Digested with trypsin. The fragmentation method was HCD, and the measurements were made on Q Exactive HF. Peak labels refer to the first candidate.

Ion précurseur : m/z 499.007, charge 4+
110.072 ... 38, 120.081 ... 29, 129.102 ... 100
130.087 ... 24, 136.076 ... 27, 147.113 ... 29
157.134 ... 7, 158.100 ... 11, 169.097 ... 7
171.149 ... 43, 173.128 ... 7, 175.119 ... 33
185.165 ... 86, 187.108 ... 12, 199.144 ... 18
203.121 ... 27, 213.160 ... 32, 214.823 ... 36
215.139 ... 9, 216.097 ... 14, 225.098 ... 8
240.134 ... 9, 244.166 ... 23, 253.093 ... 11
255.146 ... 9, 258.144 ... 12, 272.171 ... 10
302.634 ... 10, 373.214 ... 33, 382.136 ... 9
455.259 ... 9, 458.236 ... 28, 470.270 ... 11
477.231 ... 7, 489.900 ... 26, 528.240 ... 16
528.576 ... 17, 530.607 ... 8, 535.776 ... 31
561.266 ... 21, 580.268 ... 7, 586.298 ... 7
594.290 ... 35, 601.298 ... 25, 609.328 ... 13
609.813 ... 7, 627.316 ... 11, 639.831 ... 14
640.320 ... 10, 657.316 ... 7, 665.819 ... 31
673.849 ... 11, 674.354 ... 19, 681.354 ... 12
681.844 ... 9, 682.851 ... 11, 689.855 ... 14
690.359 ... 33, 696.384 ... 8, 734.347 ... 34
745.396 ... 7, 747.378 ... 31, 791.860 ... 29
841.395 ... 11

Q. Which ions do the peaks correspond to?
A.
- 175.12: y1 +R
- 535.78: y9++
- 601.30: y10++ +M
- 665.82: y11++ +E
- 734.35: y12++ +H
- 489.90: y12+++
- 791.86: y13++ +D
- 528.24: y13+++
- 841.40: y14++ +V
- 561.27: y14+++
- 594.29: y15+++ +V
- 627.32: y16+++ +V
- 213.16: b2 +IV
- 185.17: a2
- 382.14: int. DHE
- 110.07: imm H
- 528.58: y13+++ M+1

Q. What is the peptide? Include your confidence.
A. IVVVDHEMPNQGSQQRR
Reliability: 0.99

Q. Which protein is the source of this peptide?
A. Phospholipase D (LOC100826235, I1HCG5), residues 337 to 353.